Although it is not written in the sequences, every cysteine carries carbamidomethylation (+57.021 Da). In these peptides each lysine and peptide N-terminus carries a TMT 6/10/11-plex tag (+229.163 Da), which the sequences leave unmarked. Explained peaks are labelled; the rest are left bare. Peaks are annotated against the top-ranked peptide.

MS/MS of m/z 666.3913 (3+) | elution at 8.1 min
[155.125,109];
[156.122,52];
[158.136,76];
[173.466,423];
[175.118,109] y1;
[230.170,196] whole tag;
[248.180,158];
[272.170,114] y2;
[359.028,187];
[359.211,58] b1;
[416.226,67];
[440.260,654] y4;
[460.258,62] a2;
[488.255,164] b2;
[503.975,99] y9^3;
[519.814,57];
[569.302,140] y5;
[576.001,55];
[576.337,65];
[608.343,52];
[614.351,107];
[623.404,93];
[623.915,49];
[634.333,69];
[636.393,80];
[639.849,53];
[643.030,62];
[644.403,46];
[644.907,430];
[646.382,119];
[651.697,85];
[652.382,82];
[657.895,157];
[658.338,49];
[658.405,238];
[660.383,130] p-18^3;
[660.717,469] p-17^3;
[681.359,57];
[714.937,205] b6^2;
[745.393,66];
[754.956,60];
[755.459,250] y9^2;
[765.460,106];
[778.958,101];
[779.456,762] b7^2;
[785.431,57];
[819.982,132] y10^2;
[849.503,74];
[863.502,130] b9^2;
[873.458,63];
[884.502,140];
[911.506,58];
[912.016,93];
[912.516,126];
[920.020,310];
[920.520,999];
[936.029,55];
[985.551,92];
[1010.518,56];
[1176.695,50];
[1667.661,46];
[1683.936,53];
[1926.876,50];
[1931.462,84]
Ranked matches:
- EEPKKEEPAPR	high, 99%
Modified residues: only the fixed ones | Chemical formula: C80[13C]12H152N19[15N]3O26 | Theoretical neutral mass: 1996.1562 Da | Mass error: -2.1 ppm | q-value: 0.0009 | Organism: Chaetomium thermophilum | Neutral mass: 1996.152 Da | Residues the ladder does not order: P3-E6, P8-A9

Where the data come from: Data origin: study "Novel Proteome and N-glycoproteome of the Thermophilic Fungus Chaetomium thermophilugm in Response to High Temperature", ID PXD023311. Sample: Thermochaetoides thermophila. Sample conditions: strain: CGMCC 3.17990; material: mycelium; medium: CCM medium; time: 3 days growth; temperature: 30, 50 and 55 °C mixed in one TMT set; fraction: 6. For digestion, trypsin was used. The measurements used Q Exactive Plus as the mass spectrometer and HCD for fragmentation.